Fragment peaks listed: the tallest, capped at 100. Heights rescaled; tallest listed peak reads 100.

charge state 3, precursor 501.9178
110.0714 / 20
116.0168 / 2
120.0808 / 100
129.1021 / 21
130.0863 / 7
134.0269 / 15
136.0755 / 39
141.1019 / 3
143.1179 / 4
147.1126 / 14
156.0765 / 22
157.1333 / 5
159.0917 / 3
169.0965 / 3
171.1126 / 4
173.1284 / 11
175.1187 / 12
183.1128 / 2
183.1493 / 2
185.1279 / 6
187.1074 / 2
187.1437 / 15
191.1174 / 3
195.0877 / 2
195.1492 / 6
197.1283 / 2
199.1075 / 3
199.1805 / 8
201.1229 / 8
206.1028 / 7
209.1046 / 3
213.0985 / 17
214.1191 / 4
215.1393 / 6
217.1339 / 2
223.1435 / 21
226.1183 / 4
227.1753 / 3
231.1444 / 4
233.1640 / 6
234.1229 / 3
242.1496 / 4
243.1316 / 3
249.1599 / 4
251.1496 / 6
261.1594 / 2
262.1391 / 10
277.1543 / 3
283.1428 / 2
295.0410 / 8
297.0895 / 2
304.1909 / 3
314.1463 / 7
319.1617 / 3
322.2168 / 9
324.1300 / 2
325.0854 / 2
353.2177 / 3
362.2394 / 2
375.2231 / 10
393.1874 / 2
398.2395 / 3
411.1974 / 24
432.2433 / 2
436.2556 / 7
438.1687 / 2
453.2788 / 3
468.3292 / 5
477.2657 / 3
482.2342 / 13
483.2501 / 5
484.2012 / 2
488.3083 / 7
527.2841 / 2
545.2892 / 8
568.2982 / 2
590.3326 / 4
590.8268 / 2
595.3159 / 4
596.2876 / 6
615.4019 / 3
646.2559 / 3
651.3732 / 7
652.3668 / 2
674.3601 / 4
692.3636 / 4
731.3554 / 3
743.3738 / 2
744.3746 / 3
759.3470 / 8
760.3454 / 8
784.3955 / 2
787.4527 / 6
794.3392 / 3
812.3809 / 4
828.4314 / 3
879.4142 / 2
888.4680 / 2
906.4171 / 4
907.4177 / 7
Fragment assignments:
y1: 147.1126
y2: 262.1391
y3: 375.2231
y4: 488.3083
y5: 651.3732
y6: 812.3809
b5: 545.2892
b6: 692.3636
y1-H2O: 129.1021
y1-NH3: 130.0863
b5-H2O: 527.2841
b6-H2O: 674.3601
internal C[+58.0055]YL: 438.1687
imm(F): 120.0808
imm(Y): 136.0755
Matches:
#1 KTVTDFC[+58.0055]YLLDK, probability 99%
Modified residues: carboxymethylation on C7
Calculated monoisotopic mass: 1502.7327 Da
Explained intensity: 34%
Cleavages seen: 7 of 11

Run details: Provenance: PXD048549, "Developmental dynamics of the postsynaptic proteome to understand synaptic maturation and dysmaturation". Species listed for the study: Callithrix jacchus and Mus musculus. Conditions of this sample: health: normal; time: adult; extract: postsynaptic density fraction. The proteins had been digested by trypsin. Fragment spectra were generated by HCD and measured on Q Exactive HF-X.